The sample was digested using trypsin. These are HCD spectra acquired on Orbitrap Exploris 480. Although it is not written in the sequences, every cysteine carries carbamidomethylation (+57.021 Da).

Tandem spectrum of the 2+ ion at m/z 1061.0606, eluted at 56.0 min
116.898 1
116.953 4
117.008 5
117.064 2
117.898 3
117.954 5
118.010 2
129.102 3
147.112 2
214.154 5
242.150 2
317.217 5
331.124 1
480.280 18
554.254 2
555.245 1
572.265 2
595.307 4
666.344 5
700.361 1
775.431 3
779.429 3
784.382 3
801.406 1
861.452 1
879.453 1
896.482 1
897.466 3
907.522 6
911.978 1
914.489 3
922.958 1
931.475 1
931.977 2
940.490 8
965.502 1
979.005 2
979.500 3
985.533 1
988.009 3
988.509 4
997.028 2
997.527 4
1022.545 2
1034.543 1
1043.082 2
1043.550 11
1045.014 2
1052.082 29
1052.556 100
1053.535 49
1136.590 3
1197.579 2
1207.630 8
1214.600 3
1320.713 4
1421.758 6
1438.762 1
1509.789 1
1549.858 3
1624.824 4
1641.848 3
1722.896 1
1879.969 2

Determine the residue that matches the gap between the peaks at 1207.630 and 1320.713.
Gap: 113.083 | Match: leucine or isoleucine (L/I) | Residue mass: 113.084

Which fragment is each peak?
147.11 is y1 +K; 317.22 is y3 +GL; 480.28 is y4 +Y; 595.31 is y5 +D; 666.34 is y6 +A; 779.43 is y7 +L; 907.52 is y8 +K; 1022.55 is y9 +D; 1136.59 is y10 +N; 1207.63 is y11 +A; 1320.71 is y12 +I; 1421.76 is y13 +T; 1549.86 is y14 +K; 775.43 is y14++; 861.45 is y16++ +GD; 911.98 is y17++ +T; 1879.97 is y18 +G; 940.49 is y18++; 997.03 is y19++ +I; 242.15 is b2 +QI; 572.27 is b6; 700.36 is b7 +K; 801.41 is b8 +T; 914.49 is b9 +I; 985.53 is b10 +A; 1214.60 is b12 +ND; 1641.85 is b16; 988.01 is b19++ +YGL; 129.10 is y1-H2O; 931.98 is y18-NH3++; 988.51 is y19-NH3++; 554.25 is b6-H2O; 555.25 is b6-NH3; 784.38 is b8-NH3; 896.48 is b9-H2O; 897.47 is b9-NH3; 1197.58 is b12-NH3; 1438.76 is b14-NH3; 1509.79 is b15-NH3; 1624.82 is b16-NH3; 922.96 is b18-NH3++; 979.01 is b19-H2O++; 979.50 is b19-NH3++; 214.15 is a2; 1052.56 is precursor-NH3++; 331.12 is internal GTGD; 997.53 is y19++ isotope

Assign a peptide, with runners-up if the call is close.
QIGTGDKTIANDKLADYGLK 99%

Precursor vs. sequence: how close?
Calculation gives m/z 1061.0630, hence an error of -2.2 ppm.